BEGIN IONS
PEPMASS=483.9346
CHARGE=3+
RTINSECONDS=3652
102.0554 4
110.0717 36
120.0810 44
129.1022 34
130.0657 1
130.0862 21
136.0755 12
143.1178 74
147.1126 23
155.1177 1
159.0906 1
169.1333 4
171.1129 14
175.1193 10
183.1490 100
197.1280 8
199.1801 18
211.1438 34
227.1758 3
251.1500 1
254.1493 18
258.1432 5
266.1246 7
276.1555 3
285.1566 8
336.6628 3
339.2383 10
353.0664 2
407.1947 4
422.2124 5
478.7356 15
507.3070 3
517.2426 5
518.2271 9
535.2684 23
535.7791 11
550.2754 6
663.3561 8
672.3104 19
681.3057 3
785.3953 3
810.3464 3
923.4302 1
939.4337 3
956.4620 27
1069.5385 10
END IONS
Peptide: GLPIIGNLHQMEK (confidence 99%)
Modifications: none
Intensity explained: 78%
Neutral mass: 1448.782 Da
Order not shown by the fragments: G1-L2, P3-I4, G6-N7, H9-Q10
Identified fragments: 147.1126 is y1, 276.1555 is y2, 407.1947 is y3, 672.3104 is y5, 336.6628 is y5++, 785.3953 is y6, 956.4620 is y8, 478.7356 is y8++, 1069.5385 is y9, 535.2684 is y9++, 171.1129 is b2, 129.1022 is y1-H2O, 130.0862 is y1-NH3, 258.1432 is y2-H2O, 130.0657 is y2-NH3++, 517.2426 is y4-H2O, 518.2271 is y4-NH3, 939.4337 is y8-NH3, 143.1178 is a2, 183.1490 is internal-LP-CO, 199.1801 is internal-II-CO, 211.1438 is internal-LP, 227.1758 is internal-II, 251.1500 is internal-LH, 266.1246 is internal-HQ, 285.1566 is internal-IGN, 422.2124 is internal-GNLH, 102.0554 is E immonium, 110.0717 is H immonium

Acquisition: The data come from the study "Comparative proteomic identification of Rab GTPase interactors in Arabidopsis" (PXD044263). The sample under study is from Arabidopsis thaliana. Proteins were proteolysed with trypsin. The peptides were measured on Q Exactive.